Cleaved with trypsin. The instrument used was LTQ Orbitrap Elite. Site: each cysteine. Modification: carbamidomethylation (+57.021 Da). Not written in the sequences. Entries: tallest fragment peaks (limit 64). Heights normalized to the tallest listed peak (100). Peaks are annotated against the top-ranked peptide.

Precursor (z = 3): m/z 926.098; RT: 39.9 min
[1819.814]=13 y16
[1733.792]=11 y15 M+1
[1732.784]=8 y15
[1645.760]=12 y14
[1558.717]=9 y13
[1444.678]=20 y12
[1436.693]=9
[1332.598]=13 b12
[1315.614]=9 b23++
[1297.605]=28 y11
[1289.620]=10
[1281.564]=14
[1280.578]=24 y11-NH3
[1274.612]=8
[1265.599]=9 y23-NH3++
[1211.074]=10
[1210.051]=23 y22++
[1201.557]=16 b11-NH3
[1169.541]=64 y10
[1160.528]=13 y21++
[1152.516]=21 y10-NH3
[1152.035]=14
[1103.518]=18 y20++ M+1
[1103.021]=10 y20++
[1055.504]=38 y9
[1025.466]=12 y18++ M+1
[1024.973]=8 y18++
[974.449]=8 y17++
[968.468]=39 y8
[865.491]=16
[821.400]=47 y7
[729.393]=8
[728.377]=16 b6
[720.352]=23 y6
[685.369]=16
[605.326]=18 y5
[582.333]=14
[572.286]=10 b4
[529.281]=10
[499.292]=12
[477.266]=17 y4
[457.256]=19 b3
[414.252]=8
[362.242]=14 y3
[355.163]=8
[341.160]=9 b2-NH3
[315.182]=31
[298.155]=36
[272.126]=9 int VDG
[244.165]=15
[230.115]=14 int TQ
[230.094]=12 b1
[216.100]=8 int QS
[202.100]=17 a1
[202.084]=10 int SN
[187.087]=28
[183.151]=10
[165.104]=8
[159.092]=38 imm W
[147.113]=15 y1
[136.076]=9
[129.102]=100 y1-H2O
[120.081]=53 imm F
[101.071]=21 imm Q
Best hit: [+43.0058]-WKVDGVTQSSSNFQNSFTDQDSKK
Estimated probability: 70%
Lower-ranked matches: WK[+43.0058]VDGVTQSSSNFQNSFTDQDSKK (10%)
The fragments leave the site open.